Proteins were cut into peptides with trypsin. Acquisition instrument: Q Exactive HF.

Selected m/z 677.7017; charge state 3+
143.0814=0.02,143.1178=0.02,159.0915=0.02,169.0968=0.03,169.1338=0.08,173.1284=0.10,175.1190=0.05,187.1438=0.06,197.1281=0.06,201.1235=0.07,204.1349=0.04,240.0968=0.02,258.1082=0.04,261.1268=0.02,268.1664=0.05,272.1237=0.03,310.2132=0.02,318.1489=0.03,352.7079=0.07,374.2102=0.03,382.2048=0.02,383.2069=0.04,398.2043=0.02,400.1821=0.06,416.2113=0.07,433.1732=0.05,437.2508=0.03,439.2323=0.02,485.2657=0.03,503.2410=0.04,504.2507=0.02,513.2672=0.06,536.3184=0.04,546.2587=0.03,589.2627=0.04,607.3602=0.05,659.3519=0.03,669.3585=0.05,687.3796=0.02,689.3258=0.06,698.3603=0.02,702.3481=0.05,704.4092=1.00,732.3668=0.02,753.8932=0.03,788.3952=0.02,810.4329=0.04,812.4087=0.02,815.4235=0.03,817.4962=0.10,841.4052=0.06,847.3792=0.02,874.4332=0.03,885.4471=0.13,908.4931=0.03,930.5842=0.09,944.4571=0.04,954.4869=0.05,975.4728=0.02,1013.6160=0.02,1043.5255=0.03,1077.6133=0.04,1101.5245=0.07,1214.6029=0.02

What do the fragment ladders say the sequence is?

Taking the precursor at m/z 677.7017 with its charge of 3+, we get a neutral mass of 2030.083 Da.

y series, read from the C-terminus, beginning at water plus a proton (19.018):
y1 175.1190: +156.1012 = R
y3 437.2508: +262.1318 = a gap that may be V + Y (this step gives no order)
y4 536.3184: +99.0676 = V
y5 607.3602: +71.0418 = A
y6 704.4092: +97.0490 = P
y7 817.4962: +113.0870 = L/I
y8 930.5842: +113.0880 = L/I
y9 1077.6133: +147.0291 = M(+15.99)
What is left from the last y ion to MH+: 953.48 = an unread stretch

b fragments, read from the N-terminus, starting with one proton (1.007):
b2 143.0814: +142.0741 = a gap consistent with A + A
b3 272.1237: +129.0423 = E
b4 400.1821: +128.0584 = Q
b5 513.2672: +113.0851 = L/I
b 669.3585: +156.0913 = a gap that may be R, or G + V (this step gives no order)
b 841.4052: +172.0467 = a gap that may be D + G (this step gives no order)
b 954.4869: +113.0817 = L/I
b 1101.5245: +147.0376 = M(+15.99)
b 1214.6029: +113.0784 = L/I

Putting the steps together: {142.0741}EQL{156.0913}{172.0467}LM[+15.9949]LLPAV{262.1318}R. This is not a full sequence. Read L as L or I.

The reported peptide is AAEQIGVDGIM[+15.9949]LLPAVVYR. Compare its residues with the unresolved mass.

142.0741 = AA (calculated 142.074)
156.0913 = GV (calculated 156.090)
172.0467 = DG (calculated 172.048)
262.1318 = VY (calculated 262.132)
Its calculated mass is 2030.087 Da, and the precursor gives 2030.083.

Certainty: 99%
Marked peaks: b(2) = 143.08, PA internal = 169.10, y(1) = 175.12, EQ-H2O internal = 240.10, EQ internal = 258.11, IM[+15.9949] internal = 261.13, PAV internal = 268.17, b(3) = 272.12, GIM[+15.9949] internal = 318.15, y(6)++ = 352.71, IM[+15.9949]L internal = 374.21, b(4) = 400.18, DGIM[+15.9949] internal = 433.17, y(3) = 437.25, b(5) = 513.27, y(4) = 536.32, y(5) = 607.36, b(7) = 669.36, y(6)-NH3 = 687.38, y(6) = 704.41, y(7) = 817.50, b(9) = 841.41, y(8) = 930.58, b(10) = 954.49, y(9)-CH4SO = 1013.62, y(9) = 1077.61, b(11) = 1101.52, b(12) = 1214.60
Apparently also in the isolation window: KLTDEDIEVLSQYLGGLH/3 at m/z 677.35, with y(4) = 383.21, y(6) = 659.35, b(8) = 944.46, b(9) = 1043.53